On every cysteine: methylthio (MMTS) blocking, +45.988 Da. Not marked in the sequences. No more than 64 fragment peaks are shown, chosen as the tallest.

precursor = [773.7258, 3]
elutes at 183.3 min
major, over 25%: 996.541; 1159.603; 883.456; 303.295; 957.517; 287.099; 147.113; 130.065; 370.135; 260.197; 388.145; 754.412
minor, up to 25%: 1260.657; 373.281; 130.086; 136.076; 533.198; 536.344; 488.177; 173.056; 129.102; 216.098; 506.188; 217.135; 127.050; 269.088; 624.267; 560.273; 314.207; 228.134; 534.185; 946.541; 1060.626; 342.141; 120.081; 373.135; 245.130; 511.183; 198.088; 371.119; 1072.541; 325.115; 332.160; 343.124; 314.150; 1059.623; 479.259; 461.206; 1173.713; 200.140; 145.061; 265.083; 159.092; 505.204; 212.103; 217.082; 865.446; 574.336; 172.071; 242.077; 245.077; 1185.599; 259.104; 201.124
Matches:
* MLGSVESVPFSLDPNTAAGWLK | 90%
Molecular formula: C105H163N25O32S
Monoisotopic mass: 2318.1617 Da
Source protein: E3 ubiquitin-protein ligase TRIM35 (Trim35, Q8C006)
Observed mass: 2318.156 Da
Residues whose order the peaks leave open: M1-L2, G3-L12, P14-A17, A18-W20
Explained peaks: 147.113 = y1; 260.197 = y2; 574.336 = y5; 957.517 = y9; 479.259 = y9²⁺; 1072.541 = y10; 245.130 = b2; 129.102 = y1-H2O; 130.086 = y1-NH3; 217.135 = a2; 120.081 = imm(F); 159.092 = imm(W)

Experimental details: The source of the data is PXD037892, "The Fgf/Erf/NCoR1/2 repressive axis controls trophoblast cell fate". The origin of the sample is Mus musculus. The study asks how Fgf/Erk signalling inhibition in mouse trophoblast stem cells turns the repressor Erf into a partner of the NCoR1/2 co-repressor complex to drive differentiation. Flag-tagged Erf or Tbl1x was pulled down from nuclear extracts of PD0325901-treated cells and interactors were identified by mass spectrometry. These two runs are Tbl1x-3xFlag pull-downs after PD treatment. Recorded for this sample: strain: TSGFP trophoblast stem cell line; material: trophoblast stem cells; genotype: Tbl1x-3xFlag overexpression; treatment: PD0325901; dose: 3 µM; extract: anti-FLAG co-immunoprecipitation of nuclear extract, on-bead digest; method: Q Exactive HF. Proteins were digested with trypsin. The experiment used HCD for fragmentation.